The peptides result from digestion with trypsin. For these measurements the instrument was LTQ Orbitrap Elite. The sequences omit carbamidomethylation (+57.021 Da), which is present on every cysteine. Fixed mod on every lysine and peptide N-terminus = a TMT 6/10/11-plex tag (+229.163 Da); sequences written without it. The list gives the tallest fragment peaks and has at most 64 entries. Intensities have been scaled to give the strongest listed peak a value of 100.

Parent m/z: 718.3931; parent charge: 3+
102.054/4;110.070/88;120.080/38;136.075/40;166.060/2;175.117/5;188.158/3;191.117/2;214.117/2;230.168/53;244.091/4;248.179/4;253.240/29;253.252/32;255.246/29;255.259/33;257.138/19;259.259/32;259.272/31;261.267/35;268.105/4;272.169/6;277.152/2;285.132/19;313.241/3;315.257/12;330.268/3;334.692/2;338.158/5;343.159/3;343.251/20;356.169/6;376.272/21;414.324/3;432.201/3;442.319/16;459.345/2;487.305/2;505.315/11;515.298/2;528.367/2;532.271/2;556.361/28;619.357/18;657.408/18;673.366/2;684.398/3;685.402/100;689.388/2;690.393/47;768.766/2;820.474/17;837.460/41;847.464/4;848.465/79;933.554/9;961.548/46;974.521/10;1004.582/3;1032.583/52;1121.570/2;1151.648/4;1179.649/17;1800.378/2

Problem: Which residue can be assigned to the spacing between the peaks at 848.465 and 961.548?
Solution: Taking the difference yields 113.083, in agreement with leucine or isoleucine (L/I), residue mass 113.084.

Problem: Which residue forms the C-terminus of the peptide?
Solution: Lysine [K].

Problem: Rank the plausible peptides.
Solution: LVNEYLAFHFANEK
Estimated confidence: very high, 99%

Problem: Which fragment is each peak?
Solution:
102.054 imm E
110.070 imm H
120.080 imm F
136.075 imm Y
214.117 int(VN)
230.168 tag ion
244.091 int(NE)
257.138 int(FH-CO)
277.152 int(YL)
285.132 int(FH)
315.257 a1
343.159 int(VNE)
343.251 b1
356.169 int(AFH)
376.272 y1
414.324 a2
432.201 int(FHF)
442.319 b2
487.305 y2-H2O
505.315 y2
528.367 a3
556.361 b3
619.357 y3
657.408 a4
673.366 y4-NH3
685.402 b4
690.393 y4
820.474 a5
837.460 y5
848.465 b5
933.554 a6
961.548 b6
974.521 y6
1032.583 b7
1179.649 b8

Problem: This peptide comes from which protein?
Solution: Methyltransferase type 11 domain-containing protein (MGAL_10B049670, A0A8B6H7Z8), residues 50 to 63 (shared; other genes: 2).

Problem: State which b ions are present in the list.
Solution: b1, b2, b3, b4, b5, b6, b7 and b8.

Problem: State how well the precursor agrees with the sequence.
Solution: The expected m/z is 718.3980, making the error -6.9 ppm.

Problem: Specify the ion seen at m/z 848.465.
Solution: Identity of m/z 848.465: b5 - the first 5 residues (LVNEY), charge 1+.